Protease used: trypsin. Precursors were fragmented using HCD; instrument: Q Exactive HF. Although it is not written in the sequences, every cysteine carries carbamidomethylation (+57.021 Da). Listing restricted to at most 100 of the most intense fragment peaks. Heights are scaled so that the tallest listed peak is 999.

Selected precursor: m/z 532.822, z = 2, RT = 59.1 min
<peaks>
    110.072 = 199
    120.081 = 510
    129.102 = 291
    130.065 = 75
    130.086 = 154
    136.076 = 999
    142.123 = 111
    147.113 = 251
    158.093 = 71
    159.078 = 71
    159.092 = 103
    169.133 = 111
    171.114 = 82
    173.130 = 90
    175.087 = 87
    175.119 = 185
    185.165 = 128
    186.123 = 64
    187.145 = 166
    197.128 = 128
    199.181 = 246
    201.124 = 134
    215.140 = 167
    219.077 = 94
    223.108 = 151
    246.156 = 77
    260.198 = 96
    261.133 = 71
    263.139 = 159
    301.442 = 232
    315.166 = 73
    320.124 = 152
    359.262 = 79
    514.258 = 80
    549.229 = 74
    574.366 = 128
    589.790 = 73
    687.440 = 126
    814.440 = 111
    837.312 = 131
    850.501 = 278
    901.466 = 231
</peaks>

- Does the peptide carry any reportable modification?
  Nope.

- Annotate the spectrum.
  136.076 (imm. Y), 129.102 (y1-H2O), 850.501 (y7), 147.113 (y1), 215.140 (b2), 187.145 (a2), 130.086 (y1-NH3), 197.128 (b2-H2O), 574.366 (y5), 687.440 (y6), 260.198 (y2), 359.262 (y3), 315.166 (int(SQV))

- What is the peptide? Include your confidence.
  LTYLSQVLK
Posterior probability: 0.99

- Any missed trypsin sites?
  Zero missed sites.

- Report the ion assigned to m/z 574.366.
  m/z 574.366 is identified as y5, representing the last 5 residues (SQVLK), charge 1+.